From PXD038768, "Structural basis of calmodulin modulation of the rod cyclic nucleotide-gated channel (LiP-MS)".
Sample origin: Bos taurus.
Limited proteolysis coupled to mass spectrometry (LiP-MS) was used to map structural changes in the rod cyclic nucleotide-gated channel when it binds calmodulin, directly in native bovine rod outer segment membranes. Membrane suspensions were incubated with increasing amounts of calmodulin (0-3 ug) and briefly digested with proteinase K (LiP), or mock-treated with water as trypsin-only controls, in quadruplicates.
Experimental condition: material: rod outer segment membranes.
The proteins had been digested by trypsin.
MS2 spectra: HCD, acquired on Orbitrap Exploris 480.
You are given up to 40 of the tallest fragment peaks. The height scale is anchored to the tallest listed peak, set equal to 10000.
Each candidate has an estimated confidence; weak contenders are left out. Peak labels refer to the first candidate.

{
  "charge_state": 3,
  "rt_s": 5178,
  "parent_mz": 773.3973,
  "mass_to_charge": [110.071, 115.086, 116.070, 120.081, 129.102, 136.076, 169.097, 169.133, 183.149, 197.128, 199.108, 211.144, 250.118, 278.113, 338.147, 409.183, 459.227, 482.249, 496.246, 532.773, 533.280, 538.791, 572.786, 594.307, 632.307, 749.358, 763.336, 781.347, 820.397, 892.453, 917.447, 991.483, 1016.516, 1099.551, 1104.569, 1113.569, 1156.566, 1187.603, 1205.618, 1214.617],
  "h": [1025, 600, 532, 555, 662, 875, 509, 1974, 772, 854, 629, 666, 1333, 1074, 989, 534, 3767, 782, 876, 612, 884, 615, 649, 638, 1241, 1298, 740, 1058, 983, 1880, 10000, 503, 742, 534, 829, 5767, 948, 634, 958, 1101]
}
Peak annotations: H immonium at 110.071, F immonium at 120.081, PA internal at 169.097, PV-CO internal at 169.133, PL-CO internal at 183.149, PV internal at 197.128, TP internal at 199.108, PL internal at 211.144, b3 at 338.147, b4 at 409.183, y8 2+ at 459.227, b9 2+ at 496.246, y4 at 533.280, b11-H2O 2+ at 594.307, y6 at 749.358, b7-H2O at 763.336, b7 at 781.347, y7 at 820.397, y8 at 917.447, b9 at 991.483, y9 at 1016.516, b10 at 1104.569, y10 at 1113.569, b11-H2O at 1187.603, b11 at 1205.618, y11 at 1214.617
Proposed peptides:
#1 EAHAKEDPLLTPVPASENPFR (prob. 99%)
Mods: none | Precursor mass error: -0.1 ppm | Cleavages seen: 11 of 20 | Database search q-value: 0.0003 | Protein: Guanine nucleotide-binding protein G(I)/G(S)/G(O) subunit gamma-2 (GNG2, P63212) | Location: 42-62 | Taxon: Bos taurus | Precursor neutral mass: 2317.170 Da | Peptide ends: one end was not made by the enzyme | Order not fixed by the main ion series: E1-H3, K5-D7, P8-L9, S16-E17, N18-R21